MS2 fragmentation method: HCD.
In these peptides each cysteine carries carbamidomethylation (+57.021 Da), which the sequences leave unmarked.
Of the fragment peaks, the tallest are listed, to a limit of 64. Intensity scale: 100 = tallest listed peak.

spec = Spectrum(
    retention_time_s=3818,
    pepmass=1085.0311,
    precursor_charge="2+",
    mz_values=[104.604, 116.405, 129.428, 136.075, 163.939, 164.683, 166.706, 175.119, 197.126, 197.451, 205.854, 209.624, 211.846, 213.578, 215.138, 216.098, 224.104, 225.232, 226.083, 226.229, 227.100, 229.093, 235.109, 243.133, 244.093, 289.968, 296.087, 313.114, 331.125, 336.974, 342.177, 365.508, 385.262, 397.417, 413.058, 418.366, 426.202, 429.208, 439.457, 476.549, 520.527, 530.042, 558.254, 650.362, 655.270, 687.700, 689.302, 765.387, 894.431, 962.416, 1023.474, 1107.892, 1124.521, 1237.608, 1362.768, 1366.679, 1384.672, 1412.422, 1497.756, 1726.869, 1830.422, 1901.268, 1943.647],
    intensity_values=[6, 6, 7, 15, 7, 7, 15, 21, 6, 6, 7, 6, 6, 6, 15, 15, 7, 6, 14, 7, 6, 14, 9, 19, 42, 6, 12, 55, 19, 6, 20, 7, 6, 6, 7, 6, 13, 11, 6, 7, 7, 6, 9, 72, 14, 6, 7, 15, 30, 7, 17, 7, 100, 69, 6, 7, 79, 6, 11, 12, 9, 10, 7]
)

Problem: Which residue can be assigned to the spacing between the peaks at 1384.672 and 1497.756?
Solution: Difference 113.084, in line with leucine or isoleucine (L/I) (residue mass 113.084).

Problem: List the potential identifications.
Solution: NESLNNLFITEEDYQALR (confidence 0.99)

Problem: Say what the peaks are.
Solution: Imm-Y at 136.075, y1+ at 175.119, internal IT at 215.138, a2+ at 216.098, b2-H2O+ at 226.083, internal NN at 229.093, b2+ at 244.093, b3-H2O+ at 313.114, b3+ at 331.125, internal LNN at 342.177, b4-H2O+ at 426.202, internal SLNN at 429.208, b5+ at 558.254, y5+ at 650.362, b6-NH3+ at 655.270, y6+ at 765.387, y7+ at 894.431, y8+ at 1023.474, y9+ at 1124.521, y10+ at 1237.608, y11+ at 1384.672, y12+ at 1497.756